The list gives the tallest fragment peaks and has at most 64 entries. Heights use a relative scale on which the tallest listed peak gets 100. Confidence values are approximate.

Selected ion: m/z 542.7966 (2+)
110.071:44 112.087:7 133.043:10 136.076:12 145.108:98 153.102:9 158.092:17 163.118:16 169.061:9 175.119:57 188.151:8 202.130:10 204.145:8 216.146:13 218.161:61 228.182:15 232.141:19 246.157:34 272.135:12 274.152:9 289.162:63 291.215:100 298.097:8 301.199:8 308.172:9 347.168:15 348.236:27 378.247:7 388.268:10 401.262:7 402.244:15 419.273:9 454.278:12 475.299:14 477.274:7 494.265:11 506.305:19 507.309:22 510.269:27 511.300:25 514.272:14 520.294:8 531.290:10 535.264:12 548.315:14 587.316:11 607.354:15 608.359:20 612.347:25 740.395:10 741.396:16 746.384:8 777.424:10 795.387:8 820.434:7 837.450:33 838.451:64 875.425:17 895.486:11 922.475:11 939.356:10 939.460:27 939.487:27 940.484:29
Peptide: (+144.10)-YTQAEGK(+144.10) - 90%
Mods: an iTRAQ 4-plex tag on the N-terminus and an iTRAQ 4-plex tag on K7
Formula: C42[13C]6H77N11[15N]2O15
Error: -1.6 ppm
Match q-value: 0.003
Taxon: Mus musculus
Residues whose order the peaks leave open: T2-Q3
Peaks accounted for:
immonium Y	136.076
intact tag	145.108
y1	291.215
b1	308.172
y2	348.236
y3	477.274
y4-NH3	531.290
y4	548.315
y6	777.424

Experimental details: The sample material stems from Mus musculus. Sample conditions: material: sperm; itraq mix: Cmtm4 knockout and wild type. Cleavage enzyme: trypsin. MS instrument: Q Exactive.